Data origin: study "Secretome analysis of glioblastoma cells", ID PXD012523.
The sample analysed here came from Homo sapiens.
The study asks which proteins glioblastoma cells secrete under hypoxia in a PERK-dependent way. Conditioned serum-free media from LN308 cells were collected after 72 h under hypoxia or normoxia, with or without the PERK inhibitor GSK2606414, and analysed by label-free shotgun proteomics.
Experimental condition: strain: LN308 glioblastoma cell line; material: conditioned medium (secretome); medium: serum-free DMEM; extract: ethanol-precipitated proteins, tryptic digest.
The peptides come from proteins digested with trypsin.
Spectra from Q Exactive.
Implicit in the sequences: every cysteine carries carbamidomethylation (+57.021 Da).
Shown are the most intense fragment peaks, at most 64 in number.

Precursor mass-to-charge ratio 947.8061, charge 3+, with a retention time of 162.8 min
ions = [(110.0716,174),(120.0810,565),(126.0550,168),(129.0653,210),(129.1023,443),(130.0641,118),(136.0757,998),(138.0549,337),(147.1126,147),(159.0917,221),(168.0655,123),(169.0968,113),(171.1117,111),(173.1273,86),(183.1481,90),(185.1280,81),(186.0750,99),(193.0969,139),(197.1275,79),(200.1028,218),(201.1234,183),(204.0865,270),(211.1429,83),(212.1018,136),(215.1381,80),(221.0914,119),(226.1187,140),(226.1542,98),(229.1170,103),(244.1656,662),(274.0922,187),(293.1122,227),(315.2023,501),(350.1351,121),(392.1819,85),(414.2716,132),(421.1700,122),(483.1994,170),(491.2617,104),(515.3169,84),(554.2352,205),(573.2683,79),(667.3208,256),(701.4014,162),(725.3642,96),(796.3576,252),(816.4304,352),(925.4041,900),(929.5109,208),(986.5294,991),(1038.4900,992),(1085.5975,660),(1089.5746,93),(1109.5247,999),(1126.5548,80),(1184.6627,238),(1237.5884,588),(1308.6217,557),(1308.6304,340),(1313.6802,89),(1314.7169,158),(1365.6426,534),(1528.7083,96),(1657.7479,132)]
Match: unknown
Measured neutral mass: 2840.396 Da